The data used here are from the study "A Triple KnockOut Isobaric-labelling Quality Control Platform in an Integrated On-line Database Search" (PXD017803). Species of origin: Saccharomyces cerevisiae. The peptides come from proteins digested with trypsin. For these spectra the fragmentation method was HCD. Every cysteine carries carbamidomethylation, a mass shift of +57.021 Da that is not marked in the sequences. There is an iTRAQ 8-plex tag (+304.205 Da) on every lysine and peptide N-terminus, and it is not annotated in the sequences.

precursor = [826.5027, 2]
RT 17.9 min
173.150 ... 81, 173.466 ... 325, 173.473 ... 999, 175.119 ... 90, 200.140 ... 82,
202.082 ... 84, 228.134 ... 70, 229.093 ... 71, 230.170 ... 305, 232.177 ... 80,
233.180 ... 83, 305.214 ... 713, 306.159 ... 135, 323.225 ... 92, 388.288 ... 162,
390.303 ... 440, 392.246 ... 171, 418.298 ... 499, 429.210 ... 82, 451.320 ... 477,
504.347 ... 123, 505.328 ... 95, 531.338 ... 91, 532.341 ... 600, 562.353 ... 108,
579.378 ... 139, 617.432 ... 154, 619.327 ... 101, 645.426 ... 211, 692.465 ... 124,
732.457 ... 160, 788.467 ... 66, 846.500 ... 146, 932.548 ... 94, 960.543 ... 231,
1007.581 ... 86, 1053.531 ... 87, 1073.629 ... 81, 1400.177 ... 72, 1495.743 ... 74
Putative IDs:
- INISNNLQK (firm)
PTMs: only the fixed ones | Theoretical neutral mass: 1650.9878 Da | Matched intensity: 61% | Backbone bonds with an ion: 8 of 8 | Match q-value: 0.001 | Source protein: 26S proteasome regulatory subunit RPN8 (RPN8, Q08723) | Stretches of unproven order: none
Peak assignments:
173.150 ... 81 n/a, 173.466 ... 325 n/a, 173.473 ... 999 n/a, 175.119 ... 90 n/a, 200.140 ... 82 internal-NI-CO,
202.082 ... 84 internal-SN, 228.134 ... 70 internal-NI, 229.093 ... 71 internal-NN, 230.170 ... 305 n/a, 232.177 ... 80 n/a,
233.180 ... 83 n/a, 305.214 ... 713 intact tag, 306.159 ... 135 n/a, 323.225 ... 92 n/a, 388.288 ... 162 n/a,
390.303 ... 440 a1, 392.246 ... 171 n/a, 418.298 ... 499 b1, 429.210 ... 82 internal-NISN, 451.320 ... 477 y1,
504.347 ... 123 a2, 505.328 ... 95 n/a, 531.338 ... 91 n/a, 532.341 ... 600 b2, 562.353 ... 108 y2-NH3,
579.378 ... 139 y2, 617.432 ... 154 a3, 619.327 ... 101 n/a, 645.426 ... 211 b3, 692.465 ... 124 y3,
732.457 ... 160 b4, 788.467 ... 66 n/a, 846.500 ... 146 b5, 932.548 ... 94 a6, 960.543 ... 231 b6,
1007.581 ... 86 y6, 1053.531 ... 87 n/a, 1073.629 ... 81 b7, 1400.177 ... 72 n/a, 1495.743 ... 74 n/a